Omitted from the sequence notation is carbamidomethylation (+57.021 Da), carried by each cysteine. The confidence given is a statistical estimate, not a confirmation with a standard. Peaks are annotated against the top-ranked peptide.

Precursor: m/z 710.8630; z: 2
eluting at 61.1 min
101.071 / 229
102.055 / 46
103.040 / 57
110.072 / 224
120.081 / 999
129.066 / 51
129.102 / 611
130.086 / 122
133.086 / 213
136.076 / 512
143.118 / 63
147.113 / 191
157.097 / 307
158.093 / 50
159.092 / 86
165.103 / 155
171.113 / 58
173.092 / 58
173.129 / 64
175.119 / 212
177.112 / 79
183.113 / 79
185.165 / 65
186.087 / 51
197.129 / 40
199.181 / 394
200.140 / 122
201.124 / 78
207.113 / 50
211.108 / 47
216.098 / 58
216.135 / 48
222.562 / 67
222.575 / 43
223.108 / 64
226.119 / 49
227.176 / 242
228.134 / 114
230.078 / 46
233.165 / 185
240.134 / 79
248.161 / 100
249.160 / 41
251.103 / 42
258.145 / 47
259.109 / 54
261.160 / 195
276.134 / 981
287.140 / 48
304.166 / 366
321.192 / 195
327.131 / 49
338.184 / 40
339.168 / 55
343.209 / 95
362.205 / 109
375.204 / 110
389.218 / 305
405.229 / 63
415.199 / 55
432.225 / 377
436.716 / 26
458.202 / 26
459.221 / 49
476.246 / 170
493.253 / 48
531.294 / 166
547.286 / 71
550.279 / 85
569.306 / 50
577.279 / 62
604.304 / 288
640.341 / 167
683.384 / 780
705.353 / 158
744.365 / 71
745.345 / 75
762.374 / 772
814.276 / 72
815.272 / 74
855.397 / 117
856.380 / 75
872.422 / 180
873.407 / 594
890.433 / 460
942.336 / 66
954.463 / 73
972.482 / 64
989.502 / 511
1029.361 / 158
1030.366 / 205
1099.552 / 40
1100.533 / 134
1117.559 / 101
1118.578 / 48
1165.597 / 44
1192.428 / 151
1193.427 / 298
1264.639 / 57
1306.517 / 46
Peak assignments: imm(Q) at 101.071, imm(F) at 120.081, internal GA at 129.066, a1 at 129.102, y1-NH3 at 130.086, y1 at 147.113, b1 at 157.097, internal QG-CO at 158.093, internal QG at 186.087, internal QV-CO at 200.140, internal NT at 216.098, internal QV at 228.134, y2 at 248.161, internal FQ at 276.134, b2 at 304.166, y3 at 362.205, internal FQV at 375.204, b3-NH3 at 415.199, b3 at 432.225, y9-H2O++ at 436.716, y4-NH3 at 459.221, y4 at 476.246, b4 at 531.294, y5 at 547.286, y11-H2O++ at 550.279, y6 at 604.304, y7 at 705.353, y8-H2O at 744.365, y8-NH3 at 745.345, y8 at 762.374, y9-H2O at 872.422, y9-NH3 at 873.407, y9 at 890.433, y10-NH3 at 972.482, y10 at 989.502, y11-H2O at 1099.552, y11-NH3 at 1100.533, y11 at 1117.559, y12 at 1264.639
Proposed peptide: [+43.0058]-LFQVQGTGANNTK (secure, 99%)
Formula: C60H97N19O21; Monoisotopic mass: 1419.7106 Da; Precursor mass error: +0.6 ppm; Intensity explained: 56%; Bond coverage: 12 of 12; Source protein: Villin-1 (VIL1, P09327); Position in protein: 517-529; Species: Homo sapiens; Neutral mass: 1419.711 Da

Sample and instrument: Species sampled: Homo sapiens. Sample conditions: material: kidney tissue; method: LC-MS/MS, Q Exactive HF. For digestion, trypsin was used. Tandem mass spectra were obtained by HCD.